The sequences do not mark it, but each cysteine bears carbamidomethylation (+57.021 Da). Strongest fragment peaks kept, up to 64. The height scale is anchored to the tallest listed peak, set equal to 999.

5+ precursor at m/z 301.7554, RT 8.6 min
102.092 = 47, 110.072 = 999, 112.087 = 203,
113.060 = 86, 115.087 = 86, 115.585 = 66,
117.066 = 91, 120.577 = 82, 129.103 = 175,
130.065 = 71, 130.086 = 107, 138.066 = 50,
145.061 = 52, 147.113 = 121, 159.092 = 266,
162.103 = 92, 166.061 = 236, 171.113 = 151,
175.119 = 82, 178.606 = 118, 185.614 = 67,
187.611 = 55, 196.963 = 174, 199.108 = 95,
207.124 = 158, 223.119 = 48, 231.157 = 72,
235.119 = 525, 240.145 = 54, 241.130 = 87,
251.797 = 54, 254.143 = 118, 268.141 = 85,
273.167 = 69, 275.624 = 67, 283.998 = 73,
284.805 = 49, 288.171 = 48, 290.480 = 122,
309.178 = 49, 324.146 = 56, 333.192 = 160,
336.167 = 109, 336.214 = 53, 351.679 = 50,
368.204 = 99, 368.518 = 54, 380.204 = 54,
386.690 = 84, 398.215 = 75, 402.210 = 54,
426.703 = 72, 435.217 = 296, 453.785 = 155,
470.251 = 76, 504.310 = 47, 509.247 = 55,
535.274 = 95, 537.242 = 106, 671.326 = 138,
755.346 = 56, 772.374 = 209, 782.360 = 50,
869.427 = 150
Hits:
#1 TRGSPHPTSNHWK, near certain, 99%
Modifications: none | Chemical formula: C65H97N23O19 | Calculated monoisotopic mass: 1503.7331 Da | Precursor error: +5.0 ppm | Share of listed intensity explained: 66% | Backbone bonds with an ion: 7 of 12 | Measured neutral mass: 1503.741 Da | Residues whose order the peaks leave open: T1-S4, P5-H6, S9-N10
Matched peaks:
110.07 → H immonium
112.09 → R-NH3 immonium
117.07 → GS-CO internal
120.58 → b2-H2O^2
129.10 → y1-H2O
130.09 → y1-NH3
145.06 → GS internal
147.11 → y1
159.09 → W immonium
171.11 → PT-CO internal
199.11 → PT internal
207.12 → PH-CO internal
235.12 → PH internal
240.15 → b2-H2O
241.13 → b2-NH3
290.48 → y7^3
324.15 → HW internal
333.19 → y2
336.17 → y5^2
368.52 → y9^3
386.69 → y6^2
398.22 → RGSP internal
402.21 → b4
426.70 → y7-NH3^2
435.22 → y7^2
470.25 → y3
509.25 → b10-H2O^2
537.24 → PTSNH internal
671.33 → y5
755.35 → y6-NH3
772.37 → y6
869.43 → y7

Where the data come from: Sample organism: Homo sapiens. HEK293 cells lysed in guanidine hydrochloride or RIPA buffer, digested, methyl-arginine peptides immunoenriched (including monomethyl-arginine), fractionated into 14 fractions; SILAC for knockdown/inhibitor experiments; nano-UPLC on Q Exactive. Conditions of this sample: strain: HEK293; material: cells; fraction: 04. Proteolytic enzyme: trypsin. MS/MS fragmentation: HCD.